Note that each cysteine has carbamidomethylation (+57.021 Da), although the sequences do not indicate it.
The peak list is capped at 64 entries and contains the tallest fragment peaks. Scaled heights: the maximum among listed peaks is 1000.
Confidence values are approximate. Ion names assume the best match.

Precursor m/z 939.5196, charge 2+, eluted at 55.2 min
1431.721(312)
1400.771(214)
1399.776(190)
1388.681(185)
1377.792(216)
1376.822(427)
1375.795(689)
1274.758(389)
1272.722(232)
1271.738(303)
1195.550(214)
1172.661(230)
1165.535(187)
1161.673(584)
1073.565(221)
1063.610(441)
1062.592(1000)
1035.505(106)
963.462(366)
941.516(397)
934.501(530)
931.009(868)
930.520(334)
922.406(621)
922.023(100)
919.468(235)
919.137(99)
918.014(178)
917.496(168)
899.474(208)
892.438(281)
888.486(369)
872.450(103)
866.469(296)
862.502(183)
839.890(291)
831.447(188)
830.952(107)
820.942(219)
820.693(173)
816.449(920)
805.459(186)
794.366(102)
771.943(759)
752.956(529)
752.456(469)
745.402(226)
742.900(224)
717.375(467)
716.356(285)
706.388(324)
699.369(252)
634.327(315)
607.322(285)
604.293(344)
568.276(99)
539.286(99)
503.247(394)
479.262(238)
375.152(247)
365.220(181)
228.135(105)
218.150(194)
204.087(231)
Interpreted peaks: 218.150 y2; 365.220 y3; 479.262 y4; 607.322 y5; 706.388 y6; 805.459 y7; 934.501 y8; 1062.592 y9; 1161.673 y10; 1274.758 y11; 1375.795 y12; 752.456 y13²⁺; 375.152 b4; 503.247 b5; 604.293 b6; 717.375 b7; 816.449 b8; 1172.661 b11; 1271.738 b12; 1399.776 b13; 830.952 b15²⁺; 866.469 b16²⁺; 699.369 b7-H2O; 930.520 prec-H2O²⁺; 931.009 prec-NH3²⁺; 228.135 internal VQ; 752.956 y13²⁺ isotope; 831.447 b15²⁺ isotope; 1400.771 b13 isotope
Call: TGTDKTLVKEVVQNFAK
Confidence: secure, 99%
Competing matches: none
Formula: C83H140N22O27 | Theoretical neutral mass: 1877.0258 Da | Matched intensity: 55% | Organism: Homo sapiens | Neutral mass: 1877.025 Da

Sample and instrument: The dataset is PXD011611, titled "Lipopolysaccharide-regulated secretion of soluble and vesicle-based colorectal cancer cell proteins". The sample was obtained from Homo sapiens. Experimental condition: health: colorectal cancer. The proteins had been digested by trypsin. MS2 spectra: HCD, acquired on Q Exactive.